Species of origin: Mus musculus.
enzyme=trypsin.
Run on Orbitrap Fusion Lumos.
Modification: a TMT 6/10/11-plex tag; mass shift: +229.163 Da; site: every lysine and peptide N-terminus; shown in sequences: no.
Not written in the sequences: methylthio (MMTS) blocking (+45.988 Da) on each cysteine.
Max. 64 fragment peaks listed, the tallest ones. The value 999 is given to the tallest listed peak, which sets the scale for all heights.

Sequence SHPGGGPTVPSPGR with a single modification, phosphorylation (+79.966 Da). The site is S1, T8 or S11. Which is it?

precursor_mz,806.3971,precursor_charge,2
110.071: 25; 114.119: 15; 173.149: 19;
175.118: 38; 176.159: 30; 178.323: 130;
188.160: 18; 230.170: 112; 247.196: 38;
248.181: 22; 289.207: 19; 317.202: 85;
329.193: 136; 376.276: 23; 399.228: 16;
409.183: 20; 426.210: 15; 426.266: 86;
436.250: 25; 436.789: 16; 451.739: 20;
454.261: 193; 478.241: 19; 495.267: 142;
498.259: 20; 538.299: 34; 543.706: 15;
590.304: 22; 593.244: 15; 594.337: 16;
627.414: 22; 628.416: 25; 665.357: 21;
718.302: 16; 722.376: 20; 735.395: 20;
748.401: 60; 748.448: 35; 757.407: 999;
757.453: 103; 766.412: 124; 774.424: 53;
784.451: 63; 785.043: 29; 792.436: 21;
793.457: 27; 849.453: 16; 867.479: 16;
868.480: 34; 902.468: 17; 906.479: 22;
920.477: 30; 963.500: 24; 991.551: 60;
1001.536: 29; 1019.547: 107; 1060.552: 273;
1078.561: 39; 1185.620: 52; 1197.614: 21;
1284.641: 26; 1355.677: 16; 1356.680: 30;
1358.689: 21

There is a fit between y5 at 593.244, b8 at 920.477 and b9 at 1019.547 and S11, and none between y5 at 593.244, b8 at 920.477 and b9 at 1019.547 and T8. Putting the modification on S11 matches b1 at 317.202, b2 at 454.261 and b9 at 1019.547; putting it on S1 does not. SHPGGGPTVPS[+79.9663]PGR, modified at S11.

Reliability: confident, 99%
Identified fragments: precursor-H3PO4++ = 757.41 | y12-H3PO4 = 1060.55 | b2 = 454.26 | y5-H3PO4 = 495.27 | y3 = 329.19 | intact tag = 230.17 | b9 = 1019.55 | a2 = 426.27 | b1 = 317.20 | a9 = 991.55 | b11-H3PO4 = 1185.62 | y1 = 175.12 | b8 = 920.48 | b9-H2O = 1001.54 | imm H = 110.07 | b2-H2O = 436.25 | y11-H3PO4 = 963.50 | y10-H3PO4 = 906.48 | y13-H3PO4 = 1197.61 | y8-H3PO4 = 792.44 | b5 = 665.36 | b8-H2O++ = 451.74 | b6 = 722.38 | a1 = 289.21 | b8-H2O = 902.47 | y6-H3PO4 = 594.34 | y9-H3PO4 = 849.45 | y5 = 593.24